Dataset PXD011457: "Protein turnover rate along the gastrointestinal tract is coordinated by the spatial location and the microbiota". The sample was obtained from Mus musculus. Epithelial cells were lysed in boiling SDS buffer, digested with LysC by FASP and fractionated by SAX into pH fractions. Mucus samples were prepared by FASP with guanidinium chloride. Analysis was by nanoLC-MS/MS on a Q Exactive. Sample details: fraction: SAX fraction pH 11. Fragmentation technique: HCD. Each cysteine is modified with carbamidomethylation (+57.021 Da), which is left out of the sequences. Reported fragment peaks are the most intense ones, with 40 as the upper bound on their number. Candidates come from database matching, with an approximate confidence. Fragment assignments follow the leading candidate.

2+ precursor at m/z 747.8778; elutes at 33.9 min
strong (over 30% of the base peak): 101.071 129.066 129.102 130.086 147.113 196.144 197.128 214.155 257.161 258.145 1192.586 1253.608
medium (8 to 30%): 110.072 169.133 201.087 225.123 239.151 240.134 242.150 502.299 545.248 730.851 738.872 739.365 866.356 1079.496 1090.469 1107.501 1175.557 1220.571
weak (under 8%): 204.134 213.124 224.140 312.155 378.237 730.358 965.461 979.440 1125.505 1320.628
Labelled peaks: y1 at 147.113 | y5 at 502.299 | y11 at 1253.608 | b2 at 242.150 | b10 at 1107.501 | y1-18 at 129.102 | y1-17 at 130.086 | y2-18 at 257.161 | y2-17 at 258.145 | b2-18 at 224.140 | b2-17 at 225.123 | b3-17 at 312.155 | b10-17 at 1090.469 | b10-18^2+ at 545.248 | a1 at 101.071 | a2 at 214.155 | parent-18^2+ at 738.872 | parent-17^2+ at 739.365
ID: QISSNRCFGGLQK
Confidence: 90%
Modifications: only the fixed ones | Molecular formula: C62H103N21O20S | Mass error: +0.1 ppm | Share of listed intensity explained: 61% | Cleavages seen: 4 of 12